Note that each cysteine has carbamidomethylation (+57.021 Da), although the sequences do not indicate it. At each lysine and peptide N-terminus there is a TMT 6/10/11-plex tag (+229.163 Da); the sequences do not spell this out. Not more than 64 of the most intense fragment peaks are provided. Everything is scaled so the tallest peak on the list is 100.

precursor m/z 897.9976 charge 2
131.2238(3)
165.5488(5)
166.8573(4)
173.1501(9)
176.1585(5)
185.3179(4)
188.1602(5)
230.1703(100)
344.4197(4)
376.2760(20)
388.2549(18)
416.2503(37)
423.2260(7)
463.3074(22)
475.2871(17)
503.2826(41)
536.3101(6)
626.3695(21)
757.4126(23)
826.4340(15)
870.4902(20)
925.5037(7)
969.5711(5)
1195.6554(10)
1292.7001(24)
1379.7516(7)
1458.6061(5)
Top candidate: WSPPEVLMYSK, very high, 99%
Mods: only the fixed ones
Monoisotopic mass: 1793.9792 Da
Mass error: +0.8 ppm
Cleavages seen: 9 of 10
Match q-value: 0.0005
Protein: Tyrosine-protein kinase BTK (BTK, Q06187)
Protein positions: 563-573
Organism: Homo sapiens
Measured neutral mass: 1793.981 Da
Order not shown by the fragments: P4-E5
Assignments: y1 (376.2760), y2 (463.3074), y3 (626.3695), y4 (757.4126), y5 (870.4902), y6 (969.5711), y8 (1195.6554), y9 (1292.7001), y10 (1379.7516), b1 (416.2503), b2 (503.2826), b5 (826.4340), b6 (925.5037), a1 (388.2549), a2 (475.2871), int. PPEV (423.2260), int. PPEVL (536.3101), cleaved tag (230.1703)

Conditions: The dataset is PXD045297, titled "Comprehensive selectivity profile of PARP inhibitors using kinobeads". Sample from Homo sapiens. Sample details: material: lysate mix of HEK293, K-562, HepG2 cells and placenta; method: kinobeads pull-down, TMT labelled. Digest: trypsin.